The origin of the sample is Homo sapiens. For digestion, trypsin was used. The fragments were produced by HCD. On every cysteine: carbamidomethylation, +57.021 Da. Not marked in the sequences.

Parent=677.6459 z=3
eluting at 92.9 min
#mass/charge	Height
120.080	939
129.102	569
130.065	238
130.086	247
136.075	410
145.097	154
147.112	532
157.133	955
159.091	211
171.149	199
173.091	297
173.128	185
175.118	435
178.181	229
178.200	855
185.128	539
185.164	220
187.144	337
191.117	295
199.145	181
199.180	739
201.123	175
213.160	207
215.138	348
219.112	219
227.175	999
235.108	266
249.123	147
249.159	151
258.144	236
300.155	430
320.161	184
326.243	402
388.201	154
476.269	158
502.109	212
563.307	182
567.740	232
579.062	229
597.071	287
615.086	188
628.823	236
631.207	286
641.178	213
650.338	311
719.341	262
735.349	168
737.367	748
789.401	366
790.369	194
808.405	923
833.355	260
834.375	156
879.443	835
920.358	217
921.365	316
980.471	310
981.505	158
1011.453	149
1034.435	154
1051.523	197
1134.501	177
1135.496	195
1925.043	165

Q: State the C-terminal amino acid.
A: Lysine (K).

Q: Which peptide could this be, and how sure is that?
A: ALDFEQEM(ox)ATAASSSSLEK
Match probability: 0.99

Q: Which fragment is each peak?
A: 147.112: y1+ +K | 476.269: y4+ +SLE | 563.307: y5+ +S | 650.338: y6+ +S | 737.367: y7+ +S | 808.405: y8+ +A | 879.443: y9+ +A | 980.471: y10+ +T | 1051.523: y11+ +A | 185.128: b2+ +AL | 300.155: b3+ +D | 833.355: b7+ | 129.102: y1-H2O+ | 130.086: y1-NH3+ | 258.144: y2-H2O+ | 719.341: y14-H2O++ | 157.133: a2+ | 120.080: immonium F